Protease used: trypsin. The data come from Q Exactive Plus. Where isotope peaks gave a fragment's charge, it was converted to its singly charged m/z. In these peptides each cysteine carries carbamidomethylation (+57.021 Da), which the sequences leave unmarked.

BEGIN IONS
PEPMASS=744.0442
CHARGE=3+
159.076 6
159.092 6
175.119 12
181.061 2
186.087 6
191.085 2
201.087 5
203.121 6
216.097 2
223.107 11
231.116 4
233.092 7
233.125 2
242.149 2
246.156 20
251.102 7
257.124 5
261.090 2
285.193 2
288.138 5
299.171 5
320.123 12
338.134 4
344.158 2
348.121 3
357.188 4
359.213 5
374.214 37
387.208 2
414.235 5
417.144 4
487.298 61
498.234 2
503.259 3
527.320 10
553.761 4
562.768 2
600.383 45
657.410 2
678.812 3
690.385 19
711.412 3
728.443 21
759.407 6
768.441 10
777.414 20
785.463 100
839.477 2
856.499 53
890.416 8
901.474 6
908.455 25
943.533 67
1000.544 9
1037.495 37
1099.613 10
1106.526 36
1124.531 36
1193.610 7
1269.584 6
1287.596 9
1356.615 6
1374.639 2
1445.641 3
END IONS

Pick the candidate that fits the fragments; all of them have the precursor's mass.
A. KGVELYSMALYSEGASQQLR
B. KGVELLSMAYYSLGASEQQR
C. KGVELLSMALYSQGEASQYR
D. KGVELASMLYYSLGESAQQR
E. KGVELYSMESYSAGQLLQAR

Candidate E. Per candidate, the matched b and y ions number 8 for A, 4 for B, 4 for C, 4 for D and 19 for E.

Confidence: high, 99%
Peaks accounted for: internal SA 159.076, y1 175.119, internal GQ 186.087, internal SAG 216.097, internal YS-CO 223.107, internal YS-H2O 233.092, internal QL 242.149, y2 246.156, internal YS 251.102, internal AGQ 257.124, internal ME 261.090, b3 285.193, internal GQL 299.171, internal SYS-H2O 320.123, internal SYS 338.134, internal SAGQ 344.158, internal SME 348.121, y3-NH3 357.188, y3 374.214, b4 414.235, y4 487.298, b5 527.320, b10-H2O^2+ 553.761, b10^2+ 562.768, y5 600.383, b12-H2O^2+ 678.812, b6 690.385, y6-NH3 711.412, y6 728.443, b7-H2O 759.407, y7-NH3 768.441, b7 777.414, y7 785.463, y8-NH3 839.477, y8 856.499, b8 908.455, y9 943.533, b9 1037.495, b10-H2O 1106.526, b10 1124.531, b11-H2O 1269.584, b11 1287.596, b12-H2O 1356.615